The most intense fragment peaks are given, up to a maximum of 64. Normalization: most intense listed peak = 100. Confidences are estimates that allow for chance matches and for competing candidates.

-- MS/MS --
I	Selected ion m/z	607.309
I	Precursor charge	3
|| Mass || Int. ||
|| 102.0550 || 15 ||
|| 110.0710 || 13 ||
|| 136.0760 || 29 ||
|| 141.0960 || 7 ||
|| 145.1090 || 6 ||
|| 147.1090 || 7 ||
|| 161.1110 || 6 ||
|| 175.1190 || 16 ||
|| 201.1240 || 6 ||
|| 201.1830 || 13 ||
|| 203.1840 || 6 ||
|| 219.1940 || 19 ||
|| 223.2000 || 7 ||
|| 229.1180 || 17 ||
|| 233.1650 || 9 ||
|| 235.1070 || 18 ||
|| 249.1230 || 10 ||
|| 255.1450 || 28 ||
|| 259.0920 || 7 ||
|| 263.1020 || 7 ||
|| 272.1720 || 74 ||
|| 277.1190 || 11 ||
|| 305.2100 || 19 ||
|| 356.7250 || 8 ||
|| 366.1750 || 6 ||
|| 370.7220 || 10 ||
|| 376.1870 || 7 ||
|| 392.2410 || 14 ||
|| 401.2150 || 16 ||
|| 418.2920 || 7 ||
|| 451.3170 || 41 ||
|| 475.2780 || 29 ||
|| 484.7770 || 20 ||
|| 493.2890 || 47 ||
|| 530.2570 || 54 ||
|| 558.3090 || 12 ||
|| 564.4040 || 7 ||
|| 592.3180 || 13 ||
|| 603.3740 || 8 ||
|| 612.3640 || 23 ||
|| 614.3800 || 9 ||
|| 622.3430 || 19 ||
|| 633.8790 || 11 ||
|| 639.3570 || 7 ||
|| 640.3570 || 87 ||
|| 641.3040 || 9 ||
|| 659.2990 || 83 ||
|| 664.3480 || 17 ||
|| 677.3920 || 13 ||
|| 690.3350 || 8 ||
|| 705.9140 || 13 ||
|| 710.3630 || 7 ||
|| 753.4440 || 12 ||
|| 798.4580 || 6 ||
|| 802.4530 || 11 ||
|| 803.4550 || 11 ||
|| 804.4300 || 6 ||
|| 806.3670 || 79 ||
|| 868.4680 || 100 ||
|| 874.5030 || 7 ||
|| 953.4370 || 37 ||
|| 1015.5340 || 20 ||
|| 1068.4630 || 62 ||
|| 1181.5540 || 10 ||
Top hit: [iTRAQ8plex]-STFIDFFEQEPR (prob. 98%)
PTMs: an iTRAQ 8-plex tag on the N-terminus | Formula: C77[13C]7H122N19[15N]O25 | Monoisotopic mass: 1818.9095 Da | Intensity explained: 40% | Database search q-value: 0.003 | From protein: Alanine--tRNA ligase (PHATRDRAFT_15186, B7G7J0) | Residues: 15-26 | Species: Phaeodactylum tricornutum | Measured neutral mass: 1818.905 Da
Assignments: 102.0550 = E immonium, 175.1190 = y1, 255.1450 = y2-NH3, 272.1720 = y2, 305.2100 = whole tag, 376.1870 = int. FID, 392.2410 = b1, 401.2150 = y3, 475.2780 = b2-H2O, 493.2890 = b2, 612.3640 = a3, 622.3430 = b3-H2O, 640.3570 = b3, 753.4440 = b4, 868.4680 = b5, 1015.5340 = b6

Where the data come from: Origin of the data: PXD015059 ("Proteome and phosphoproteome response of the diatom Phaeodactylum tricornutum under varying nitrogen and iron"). The biological source of the sample is Phaeodactylum tricornutum. The sample: material: cells. The digesting enzyme was trypsin. The data come from LTQ Orbitrap Velos.